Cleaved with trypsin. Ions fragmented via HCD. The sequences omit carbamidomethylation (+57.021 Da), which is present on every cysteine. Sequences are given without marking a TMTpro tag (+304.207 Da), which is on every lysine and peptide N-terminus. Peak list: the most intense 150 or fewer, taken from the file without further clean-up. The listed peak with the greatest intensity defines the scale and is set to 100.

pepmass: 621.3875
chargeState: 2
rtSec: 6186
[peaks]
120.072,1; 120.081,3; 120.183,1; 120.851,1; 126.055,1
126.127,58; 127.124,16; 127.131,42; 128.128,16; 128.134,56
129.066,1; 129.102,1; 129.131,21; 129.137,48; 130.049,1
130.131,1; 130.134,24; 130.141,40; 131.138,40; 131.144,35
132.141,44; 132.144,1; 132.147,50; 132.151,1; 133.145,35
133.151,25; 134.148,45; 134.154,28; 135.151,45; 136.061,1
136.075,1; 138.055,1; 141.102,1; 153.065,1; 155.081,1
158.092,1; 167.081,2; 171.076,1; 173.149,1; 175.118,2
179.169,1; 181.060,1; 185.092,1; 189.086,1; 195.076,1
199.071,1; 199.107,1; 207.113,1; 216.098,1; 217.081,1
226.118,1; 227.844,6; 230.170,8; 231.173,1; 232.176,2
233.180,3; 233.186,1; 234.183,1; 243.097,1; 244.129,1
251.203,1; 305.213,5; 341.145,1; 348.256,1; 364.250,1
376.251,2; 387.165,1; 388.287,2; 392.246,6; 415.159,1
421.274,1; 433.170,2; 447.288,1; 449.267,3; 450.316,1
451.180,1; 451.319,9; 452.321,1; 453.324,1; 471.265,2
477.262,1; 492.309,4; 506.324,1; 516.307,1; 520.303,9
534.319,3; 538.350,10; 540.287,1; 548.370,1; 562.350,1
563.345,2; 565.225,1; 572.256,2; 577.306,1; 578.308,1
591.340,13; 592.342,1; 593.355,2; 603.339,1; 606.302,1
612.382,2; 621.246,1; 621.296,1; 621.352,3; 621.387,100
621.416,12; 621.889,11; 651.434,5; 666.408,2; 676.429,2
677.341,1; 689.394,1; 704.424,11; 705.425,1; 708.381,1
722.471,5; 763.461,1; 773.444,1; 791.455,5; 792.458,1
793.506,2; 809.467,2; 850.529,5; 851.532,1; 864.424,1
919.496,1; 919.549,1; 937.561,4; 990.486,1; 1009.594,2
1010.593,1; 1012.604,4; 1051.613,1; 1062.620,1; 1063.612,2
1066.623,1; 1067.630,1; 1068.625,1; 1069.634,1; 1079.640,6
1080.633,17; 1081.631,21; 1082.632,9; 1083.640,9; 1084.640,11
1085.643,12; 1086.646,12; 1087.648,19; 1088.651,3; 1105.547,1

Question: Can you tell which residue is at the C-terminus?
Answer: Residue: lysine (K).

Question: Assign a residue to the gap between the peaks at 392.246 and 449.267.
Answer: They sit 57.021 apart, and that matches glycine (G) (residue mass 57.021).

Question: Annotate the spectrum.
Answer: 126.13 [reporter] | 127.12 [reporter] | 127.13 [reporter] | 128.13 [reporter] | 128.13 [reporter] | 129.13 [reporter] | 129.14 [reporter] | 130.13 [reporter] | 130.13 [reporter] | 130.14 [reporter] | 131.14 [reporter] | 131.14 [reporter] | 132.14 [reporter] | 132.14 [reporter] | 132.15 [reporter] | 132.15 [reporter] | 133.15 [reporter] | 133.15 [reporter] | 134.15 [reporter] | 134.15 [reporter] | 135.15 [reporter] | 305.21 [tag ion] | 364.25 [a1] | 392.25 [b1] | 421.27 [a2] | 449.27 [b2] | 451.32 [y1] | 452.32 [y1 isotope] | 492.31 [a3] | 520.30 [b3] | 538.35 [y2] | 563.35 [a4] | 591.34 [b4] | 592.34 [b4 isotope] | 612.38 [precursor-H2O++] | 621.39 [precursor++] | 621.89 [precursor++ isotope] | 651.43 [y3] | 676.43 [a5] | 704.42 [b5] | 705.43 [b5 isotope] | 722.47 [y4] | 763.46 [a6] | 773.44 [b6-H2O] | 791.46 [b6] | 792.46 [b6 isotope] | 793.51 [y5] | 850.53 [y6] | 851.53 [y6 isotope]

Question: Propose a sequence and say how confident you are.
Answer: SGAALSK, secure, 99%

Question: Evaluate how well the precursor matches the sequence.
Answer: Computed m/z 621.3891, giving -2.6 ppm error.

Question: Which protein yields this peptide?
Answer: Poly [ADP-ribose] polymerase 1 (PARP1, P09874), residues 499 to 505.

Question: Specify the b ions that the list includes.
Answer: b1, b2, b3, b4, b5 and b6.

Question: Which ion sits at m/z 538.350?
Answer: The peak at m/z 538.350 belongs to y2, i.e. the last 2 residues (SK), charge 1+.